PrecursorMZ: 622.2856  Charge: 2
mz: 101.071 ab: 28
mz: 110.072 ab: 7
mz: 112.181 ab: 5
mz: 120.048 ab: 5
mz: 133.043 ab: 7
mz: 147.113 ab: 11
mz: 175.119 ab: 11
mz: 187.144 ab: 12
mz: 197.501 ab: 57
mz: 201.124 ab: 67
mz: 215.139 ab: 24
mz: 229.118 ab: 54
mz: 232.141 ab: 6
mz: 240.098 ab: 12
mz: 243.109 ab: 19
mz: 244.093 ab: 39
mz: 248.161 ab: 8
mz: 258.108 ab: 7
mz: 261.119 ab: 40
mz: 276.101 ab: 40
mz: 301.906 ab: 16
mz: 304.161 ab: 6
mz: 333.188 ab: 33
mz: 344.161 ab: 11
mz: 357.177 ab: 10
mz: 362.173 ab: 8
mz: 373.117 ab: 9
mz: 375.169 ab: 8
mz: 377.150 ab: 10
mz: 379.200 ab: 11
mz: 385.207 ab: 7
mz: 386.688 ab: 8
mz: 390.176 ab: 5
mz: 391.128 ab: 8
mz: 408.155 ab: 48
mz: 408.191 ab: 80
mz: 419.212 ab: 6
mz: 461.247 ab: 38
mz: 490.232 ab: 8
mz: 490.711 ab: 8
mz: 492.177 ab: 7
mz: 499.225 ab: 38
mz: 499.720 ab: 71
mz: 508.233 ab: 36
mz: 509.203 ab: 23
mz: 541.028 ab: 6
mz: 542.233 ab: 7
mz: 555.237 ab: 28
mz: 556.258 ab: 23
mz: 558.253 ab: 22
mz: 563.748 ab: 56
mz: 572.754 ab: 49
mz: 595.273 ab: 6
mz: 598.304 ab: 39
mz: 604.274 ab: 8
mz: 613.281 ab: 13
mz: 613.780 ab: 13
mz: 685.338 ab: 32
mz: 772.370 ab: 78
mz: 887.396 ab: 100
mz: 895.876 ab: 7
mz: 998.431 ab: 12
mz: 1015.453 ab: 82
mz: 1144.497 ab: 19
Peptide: VEQDSSHQTGR
Assignment confidence: high
Not ruled out: none close
Molecular formula: C48H78N18O21
Precursor error: -1.8 ppm
Matched intensity: 61%
Backbone bonds with an ion: 10 of 10
Order not shown by the fragments: none
Peak labels: 101.071 is Q immonium; 110.072 is H immonium; 175.119 is y1; 201.124 is a2; 229.118 is b2; 232.141 is y2; 240.098 is EQ-H2O internal; 244.093 is QD internal; 258.108 is EQ internal; 333.188 is y3; 357.177 is b3; 386.688 is y7^2; 461.247 is y4; 499.225 is y9-H2O^2; 499.720 is y9-NH3^2; 508.233 is y9^2; 563.748 is y10-H2O^2; 572.754 is y10^2; 598.304 is y5; 613.281 is prec-H2O^2; 613.780 is prec-H2O^2 iso1; 685.338 is y6; 772.370 is y7; 887.396 is y8; 998.431 is y9-NH3; 1015.453 is y9; 1144.497 is y10

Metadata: The material is from Homo sapiens. Sample conditions: material: saliva; clinical group: healthy; fraction: 5. Fragmentation | HCD.